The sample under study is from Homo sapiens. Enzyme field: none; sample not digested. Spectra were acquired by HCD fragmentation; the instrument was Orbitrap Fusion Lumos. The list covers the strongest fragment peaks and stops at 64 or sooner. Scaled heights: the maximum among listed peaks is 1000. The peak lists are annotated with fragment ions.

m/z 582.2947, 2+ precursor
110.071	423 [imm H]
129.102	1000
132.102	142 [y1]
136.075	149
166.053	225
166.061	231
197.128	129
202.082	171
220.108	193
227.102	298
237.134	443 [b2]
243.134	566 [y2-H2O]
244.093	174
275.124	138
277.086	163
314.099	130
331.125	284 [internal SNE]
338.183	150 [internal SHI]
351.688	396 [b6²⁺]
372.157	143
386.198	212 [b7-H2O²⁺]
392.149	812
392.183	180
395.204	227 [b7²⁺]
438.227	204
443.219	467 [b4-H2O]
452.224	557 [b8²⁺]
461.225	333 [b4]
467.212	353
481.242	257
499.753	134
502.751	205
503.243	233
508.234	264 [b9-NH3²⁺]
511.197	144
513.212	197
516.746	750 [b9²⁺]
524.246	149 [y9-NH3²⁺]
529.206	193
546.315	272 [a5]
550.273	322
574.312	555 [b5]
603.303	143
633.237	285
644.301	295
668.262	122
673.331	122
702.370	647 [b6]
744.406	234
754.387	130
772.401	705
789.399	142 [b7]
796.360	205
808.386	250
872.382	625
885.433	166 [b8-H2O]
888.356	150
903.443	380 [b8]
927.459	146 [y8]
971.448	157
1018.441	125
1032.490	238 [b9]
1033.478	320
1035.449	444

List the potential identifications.
#1 VHSHIQSNEL [0.99]

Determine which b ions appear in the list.
b2, b4, b5, b6, b7, b8 and b9.

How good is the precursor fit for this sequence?
Taking 582.2938 as the calculated m/z, the error equals +1.5 ppm.